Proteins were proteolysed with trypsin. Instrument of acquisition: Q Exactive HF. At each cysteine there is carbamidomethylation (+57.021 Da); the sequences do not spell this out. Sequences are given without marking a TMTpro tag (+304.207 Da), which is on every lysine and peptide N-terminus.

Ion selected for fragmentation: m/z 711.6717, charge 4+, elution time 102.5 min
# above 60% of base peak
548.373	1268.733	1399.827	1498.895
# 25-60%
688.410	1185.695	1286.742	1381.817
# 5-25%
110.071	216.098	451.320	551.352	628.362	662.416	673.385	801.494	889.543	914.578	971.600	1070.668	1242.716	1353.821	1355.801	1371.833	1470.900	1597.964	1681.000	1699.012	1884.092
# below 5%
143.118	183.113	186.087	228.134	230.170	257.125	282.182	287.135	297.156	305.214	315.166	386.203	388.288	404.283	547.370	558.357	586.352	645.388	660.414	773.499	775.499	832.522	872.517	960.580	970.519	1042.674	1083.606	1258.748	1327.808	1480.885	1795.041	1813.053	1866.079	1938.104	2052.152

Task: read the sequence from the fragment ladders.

The precursor at m/z 711.6717, charge 4+, has a neutral mass of 2842.658 Da.

Stepping through the y ions from the C-terminus, beginning from water plus a proton (19.018):
y1 451.320: +432.302 = K(+304.21)
y2 548.373: +97.053 = P
y3 662.416: +114.043 = N
y4 775.499: +113.083 = L/I
y5 832.522: +57.023 = G
y6 889.543: +57.021 = G
y7 960.580: +71.037 = A
Delta mass, final y ion to intact peptide (MH+): 1883.08 = an unread stretch

b series, read from the N-terminus, starting from a proton (1.007):
b1 404.283: +403.276 = V with the terminal +304.21
b2 551.352: +147.069 = F
b3 688.410: +137.058 = H
b4 801.494: +113.084 = L/I
b5 914.578: +113.084 = L/I
b6 971.600: +57.022 = G
b7 1070.668: +99.068 = V
b8 1185.695: +115.027 = D
b9 1286.742: +101.047 = T
b10 1399.827: +113.085 = L/I
b11 1498.895: +99.068 = V
b12 1597.964: +99.069 = V
b13 1699.012: +101.048 = T
b14 1813.053: +114.041 = N
b15 1884.092: +71.039 = A

Match: VFHLLGVDTLVVTNAAGGLNPK, calculated mass 2842.657 Da. These steps cannot tell L from I.

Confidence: high, 99%
Interpreted peaks:
110.071 → H immonium
186.087 → internal-NA
216.098 → internal-TN
228.134 → internal-LN
257.125 → internal-NAA
287.135 → internal-TNA
297.156 → internal-VTN-H2O
305.214 → whole tag
315.166 → internal-VTN
386.203 → internal-VTNA
404.283 → b1
451.320 → y1
548.373 → y2
551.352 → b2
645.388 → y3-NH3
660.414 → a3
662.416 → y3
688.410 → b3
773.499 → a4
775.499 → y4
801.494 → b4
832.522 → y5
872.517 → y6-NH3
889.543 → y6
914.578 → b5
960.580 → y7
971.600 → b6
1042.674 → a7
1070.668 → b7
1185.695 → b8
1258.748 → a9
1268.733 → b9-H2O
1286.742 → b9
1371.833 → a10
1381.817 → b10-H2O
1399.827 → b10
1470.900 → a11
1480.885 → b11-H2O
1498.895 → b11
1597.964 → b12
1681.000 → b13-H2O
1699.012 → b13
1795.041 → b14-H2O
1813.053 → b14
1866.079 → b15-H2O
1884.092 → b15
1938.104 → b16-NH3
2052.152 → b18-NH3